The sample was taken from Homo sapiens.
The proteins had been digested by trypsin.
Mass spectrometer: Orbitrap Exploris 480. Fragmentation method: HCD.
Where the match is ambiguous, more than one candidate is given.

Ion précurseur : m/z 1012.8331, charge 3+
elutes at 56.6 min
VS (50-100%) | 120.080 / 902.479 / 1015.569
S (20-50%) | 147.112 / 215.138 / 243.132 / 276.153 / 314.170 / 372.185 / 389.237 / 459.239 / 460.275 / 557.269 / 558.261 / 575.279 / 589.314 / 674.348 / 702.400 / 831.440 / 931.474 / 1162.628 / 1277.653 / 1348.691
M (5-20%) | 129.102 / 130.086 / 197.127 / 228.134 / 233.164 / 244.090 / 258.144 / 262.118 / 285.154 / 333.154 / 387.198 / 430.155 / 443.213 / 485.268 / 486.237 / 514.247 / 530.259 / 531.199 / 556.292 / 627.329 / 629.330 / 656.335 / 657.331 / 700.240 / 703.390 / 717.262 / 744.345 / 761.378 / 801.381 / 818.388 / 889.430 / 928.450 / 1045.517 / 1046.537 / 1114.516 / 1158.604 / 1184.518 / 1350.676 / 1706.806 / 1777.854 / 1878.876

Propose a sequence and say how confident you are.
ELFNAVSGLNITADNEADFLAEIEALEK
Confidence: 99%
Also possible: -

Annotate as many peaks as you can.
  147.112 y1
  276.153 y2
  389.237 y3
  460.275 y4
  589.314 y5
  702.400 y6
  831.440 y7
  902.479 y8
  1015.569 y9
  1162.628 y10
  1277.653 y11
  1348.691 y12
  1706.806 y15
  1777.854 y16
  889.430 y16^2
  1878.876 y17
  243.132 b2
  575.279 b5
  674.348 b6
  761.378 b7
  818.388 b8
  931.474 b9
  1045.517 b10
  1158.604 b11
  129.102 y1-H2O
  130.086 y1-NH3
  258.144 y2-H2O
  372.185 b3-H2O
  486.237 b4-H2O
  557.269 b5-H2O
  558.261 b5-NH3
  656.335 b6-H2O
  657.331 b6-NH3
  744.345 b7-NH3
  801.381 b8-NH3
  215.138 a2
  228.134 int(LN)
  244.090 int(NE)
  262.118 int(FN)
  285.154 int(NAV)
  314.170 int(LAE)
  333.154 int(FNA)
  430.155 int(ADNE)
  443.213 int(AEIE)
  120.080 imm(F)

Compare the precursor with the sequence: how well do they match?
By calculation the m/z is 1012.8398, which means an error of -6.6 ppm.

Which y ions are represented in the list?
y1, y2, y3, y4, y5, y6, y7, y8, y9, y10, y11, y12, y15, y16 and y17.

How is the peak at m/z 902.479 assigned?
The ion y8 accounts for m/z 902.479: the last 8 residues (AEIEALEK), charge 1+.

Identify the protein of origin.
Serine/threonine-protein kinase RIO3 (RIOK3, O14730), residues 463 to 490.